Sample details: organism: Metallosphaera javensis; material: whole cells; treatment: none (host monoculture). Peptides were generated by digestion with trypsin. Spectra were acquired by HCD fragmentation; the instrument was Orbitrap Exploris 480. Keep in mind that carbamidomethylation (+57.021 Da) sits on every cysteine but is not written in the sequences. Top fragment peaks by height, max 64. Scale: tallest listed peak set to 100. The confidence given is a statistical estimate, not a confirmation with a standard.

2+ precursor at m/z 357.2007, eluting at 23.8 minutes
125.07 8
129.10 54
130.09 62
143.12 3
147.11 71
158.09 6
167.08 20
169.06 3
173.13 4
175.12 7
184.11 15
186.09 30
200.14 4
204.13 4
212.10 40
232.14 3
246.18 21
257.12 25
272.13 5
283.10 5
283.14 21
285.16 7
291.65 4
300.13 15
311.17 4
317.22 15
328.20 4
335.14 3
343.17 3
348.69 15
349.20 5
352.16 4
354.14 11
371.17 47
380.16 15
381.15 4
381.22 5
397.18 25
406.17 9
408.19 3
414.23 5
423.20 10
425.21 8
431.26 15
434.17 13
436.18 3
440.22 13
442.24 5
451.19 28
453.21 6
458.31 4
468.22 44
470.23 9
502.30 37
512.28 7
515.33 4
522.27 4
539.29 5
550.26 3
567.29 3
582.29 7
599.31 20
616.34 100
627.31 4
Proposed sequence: PNANAVK - 99%
Modifications: none; Molecular formula: C30H52N10O10; Explained intensity: 78%; Cleavages seen: 6 of 6; Residues whose order the peaks leave open: none
Marked peaks:
  147.11 y1
  246.18 y2
  317.22 y3
  431.26 y4
  502.30 y5
  616.34 y6
  212.10 b2
  283.14 b3
  397.18 b4
  468.22 b5
  567.29 b6
  129.10 y1-H2O
  130.09 y1-NH3
  414.23 y4-NH3
  599.31 y6-NH3
  380.16 b4-NH3
  451.19 b5-NH3
  550.26 b6-NH3
  184.11 a2
  440.22 a5
  539.29 a6
  348.69 p-NH3²⁺
  158.09 internal NA-CO
  186.09 internal NA
  257.12 internal ANA
  285.16 internal NAV
  300.13 internal NAN
  371.17 internal NANA